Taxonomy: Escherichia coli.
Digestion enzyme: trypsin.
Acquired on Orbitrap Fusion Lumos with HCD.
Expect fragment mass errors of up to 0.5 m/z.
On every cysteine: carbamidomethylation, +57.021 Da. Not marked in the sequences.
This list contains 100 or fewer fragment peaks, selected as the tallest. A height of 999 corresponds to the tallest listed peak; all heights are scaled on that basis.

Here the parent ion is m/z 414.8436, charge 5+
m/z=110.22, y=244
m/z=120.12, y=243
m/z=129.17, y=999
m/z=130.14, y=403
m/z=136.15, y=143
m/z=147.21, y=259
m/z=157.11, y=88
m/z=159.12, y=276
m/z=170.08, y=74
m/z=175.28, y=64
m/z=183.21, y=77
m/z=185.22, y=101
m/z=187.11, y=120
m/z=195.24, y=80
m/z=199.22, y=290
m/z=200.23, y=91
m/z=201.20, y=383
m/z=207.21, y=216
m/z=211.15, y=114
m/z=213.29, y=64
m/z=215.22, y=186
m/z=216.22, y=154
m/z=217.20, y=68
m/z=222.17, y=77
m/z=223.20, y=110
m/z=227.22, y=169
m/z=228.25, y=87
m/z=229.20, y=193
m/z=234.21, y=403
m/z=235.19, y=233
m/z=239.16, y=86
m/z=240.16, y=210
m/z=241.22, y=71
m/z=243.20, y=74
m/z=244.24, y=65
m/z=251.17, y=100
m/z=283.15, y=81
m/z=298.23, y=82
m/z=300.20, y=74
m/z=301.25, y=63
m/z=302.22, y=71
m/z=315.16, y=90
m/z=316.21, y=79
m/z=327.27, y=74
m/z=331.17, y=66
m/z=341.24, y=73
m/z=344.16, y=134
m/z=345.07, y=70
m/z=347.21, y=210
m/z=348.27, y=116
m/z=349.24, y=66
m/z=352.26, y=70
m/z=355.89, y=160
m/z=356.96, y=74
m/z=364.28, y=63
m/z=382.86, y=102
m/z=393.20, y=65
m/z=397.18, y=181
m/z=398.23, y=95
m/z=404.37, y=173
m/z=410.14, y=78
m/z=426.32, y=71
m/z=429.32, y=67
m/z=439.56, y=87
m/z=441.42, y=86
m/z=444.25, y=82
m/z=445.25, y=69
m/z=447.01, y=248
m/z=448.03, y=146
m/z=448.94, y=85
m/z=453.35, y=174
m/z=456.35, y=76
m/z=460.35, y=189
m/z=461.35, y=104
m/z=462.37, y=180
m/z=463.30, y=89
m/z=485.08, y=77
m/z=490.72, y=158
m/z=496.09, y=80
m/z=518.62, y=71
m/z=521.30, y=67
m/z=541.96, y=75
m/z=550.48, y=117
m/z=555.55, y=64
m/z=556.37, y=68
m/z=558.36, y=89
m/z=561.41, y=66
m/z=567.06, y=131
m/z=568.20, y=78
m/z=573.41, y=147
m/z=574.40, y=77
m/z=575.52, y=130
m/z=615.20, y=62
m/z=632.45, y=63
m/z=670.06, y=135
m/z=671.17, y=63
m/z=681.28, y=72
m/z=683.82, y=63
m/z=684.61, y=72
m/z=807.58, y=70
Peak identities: 147.21 (y1 +K), 234.21 (y2 +S), 347.21 (y3 +L), 460.35 (y4 +I), 573.41 (y5 +I), 807.58 (y7 +PH), 243.20 (b2 +LE), 462.37 (b7 2+), 632.45 (b10 2+ +LIN), 129.17 (y1-H2O), 215.22 (a2), 575.52 (b9 2+ or b14 3+), 110.22 (imm H), 159.12 (imm W)
Best hit: LEKWQTHLINPHIILSK, probability 99%
Molecular formula: C97H156N26O24; Intensity explained: 27%; Cleavages seen: 8 of 16; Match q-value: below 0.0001; Protein match: Ribosome-associated factor Y (yfiA, P0AD51); Protein positions: 27-43; Neutral mass: 2069.182 Da; Residues whose order the peaks leave open: L1-E2, K3-H7, L8-N10, P11-H12